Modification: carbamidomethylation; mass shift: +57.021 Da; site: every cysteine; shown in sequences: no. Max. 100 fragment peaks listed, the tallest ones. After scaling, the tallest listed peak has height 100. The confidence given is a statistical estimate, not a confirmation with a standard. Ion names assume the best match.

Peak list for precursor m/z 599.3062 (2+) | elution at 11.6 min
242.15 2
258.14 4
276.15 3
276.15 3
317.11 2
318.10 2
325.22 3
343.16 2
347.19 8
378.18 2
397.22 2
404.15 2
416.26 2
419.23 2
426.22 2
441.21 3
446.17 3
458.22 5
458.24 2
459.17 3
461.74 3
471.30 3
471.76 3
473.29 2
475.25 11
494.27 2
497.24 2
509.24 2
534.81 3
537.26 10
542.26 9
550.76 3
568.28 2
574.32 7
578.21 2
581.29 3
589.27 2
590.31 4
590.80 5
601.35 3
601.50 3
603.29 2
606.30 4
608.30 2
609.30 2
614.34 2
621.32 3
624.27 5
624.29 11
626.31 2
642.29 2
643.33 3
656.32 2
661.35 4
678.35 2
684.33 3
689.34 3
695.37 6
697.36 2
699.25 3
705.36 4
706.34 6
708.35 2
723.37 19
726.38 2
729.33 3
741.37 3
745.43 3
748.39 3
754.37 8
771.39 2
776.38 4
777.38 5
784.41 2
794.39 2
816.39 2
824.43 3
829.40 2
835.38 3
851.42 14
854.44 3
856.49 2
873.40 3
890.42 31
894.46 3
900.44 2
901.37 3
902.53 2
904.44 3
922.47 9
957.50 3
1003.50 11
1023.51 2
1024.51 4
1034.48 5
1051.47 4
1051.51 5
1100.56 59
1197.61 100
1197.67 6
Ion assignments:
ion	m/z
y2+ +EK	276.15
y3+ +A	347.19
y4+ +Q	475.25
y5+ +V	574.32
y6+ +S	661.35
y7+ +D	776.38
y8+ +N	890.42
y9+ +L	1003.50
y10+ +P	1100.56
b5+	537.26
b6+ +S	624.29
b7+ +V	723.37
b8+ +Q	851.42
b9+ +A	922.47
b10+ +E	1051.51
y2-H2O+	258.14
y4-NH3+	458.22
y6-H2O+	643.33
y8-NH3+	873.40
y10-NH3++	542.26
b6-H2O+	606.30
b7-H2O+	705.36
b7-NH3+	706.34
b9-H2O+	904.44
b10-NH3+	1034.48
a7+	695.37
a9+	894.46
a10+	1023.51
p-H2O++	590.31
p-NH3++	590.80
p+	1197.61
internal-NDS	317.11
internal-LND	343.16
internal-PLNDSV	626.31
Suggested sequence: PPLNDSVQAEK (prob. 99%)
Mods: none; Chemical formula: C51H84N14O19; Precursor mass error: -4.9 ppm; Matched intensity: 67%; Bond coverage: 10 of 10; Precursor neutral mass: 1196.598 Da; Peptide ends: one end was not made by the enzyme

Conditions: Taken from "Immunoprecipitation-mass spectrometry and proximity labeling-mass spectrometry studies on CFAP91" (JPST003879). Sample organism: Mus musculus. Sample details: method: nanoLC-MS/MS, timsTOF Pro. The protease used was trypsin.